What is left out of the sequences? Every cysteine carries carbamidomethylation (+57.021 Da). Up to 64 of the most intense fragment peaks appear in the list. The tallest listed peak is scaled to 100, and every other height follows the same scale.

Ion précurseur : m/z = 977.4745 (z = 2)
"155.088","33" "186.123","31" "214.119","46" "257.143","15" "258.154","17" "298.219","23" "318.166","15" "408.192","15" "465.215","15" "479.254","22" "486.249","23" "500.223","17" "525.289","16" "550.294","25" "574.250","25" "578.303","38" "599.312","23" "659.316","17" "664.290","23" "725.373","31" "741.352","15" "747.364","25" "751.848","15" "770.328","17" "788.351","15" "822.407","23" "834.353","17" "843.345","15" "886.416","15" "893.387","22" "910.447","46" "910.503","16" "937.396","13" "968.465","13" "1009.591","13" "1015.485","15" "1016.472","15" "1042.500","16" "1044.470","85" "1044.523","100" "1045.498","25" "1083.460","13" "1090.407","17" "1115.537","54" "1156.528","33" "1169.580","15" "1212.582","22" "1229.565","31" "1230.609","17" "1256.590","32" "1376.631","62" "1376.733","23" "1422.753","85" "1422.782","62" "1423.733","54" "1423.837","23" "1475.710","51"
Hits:
1) LFM[Oxidation]AVFNAPIECPICR (prob. 90%)
Modifications: oxidation on M3; Formula: C87H136N22O23S3; Monoisotopic mass: 1952.9311 Da; Mass error: +1.7 ppm; Intensity explained: 23%; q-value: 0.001; Source protein: C2 domain protein (T265_00960, A0A075A017); Residues: 123-138; Observed mass: 1952.934 Da; Residues the ladder does not order: L1-M3, P9-I10, E11-R16
Matched peaks: 408.19 b3; 465.22 int FM[Oxidation]AV; 578.30 b5; 725.37 b6; 834.35 y6; 910.45 b8; 968.47 prec-H2O++; 1115.54 y9; 1229.57 y10; 1376.63 y11; 1475.71 y12

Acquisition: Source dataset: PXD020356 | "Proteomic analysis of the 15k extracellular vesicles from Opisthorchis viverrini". The sample comes from Opisthorchis viverrini. 15k EVs trypsin-shaved for surface peptides; sonicated to release cargo; pellet solubilised in Triton X-100/SDS for membrane proteins; SDS-PAGE in-gel digestion; Zip-Tip desalting; nanoLC C18 3-40% acetonitrile gradient; TripleTOF 6600 positive-mode IDA. Experimental condition: material: extracellular vesicles pelleting at 15,000 g (microvesicles); extract: EV cargo (luminal) proteins. Digest: trypsin. Instrument for these spectra: TripleTOF 6600.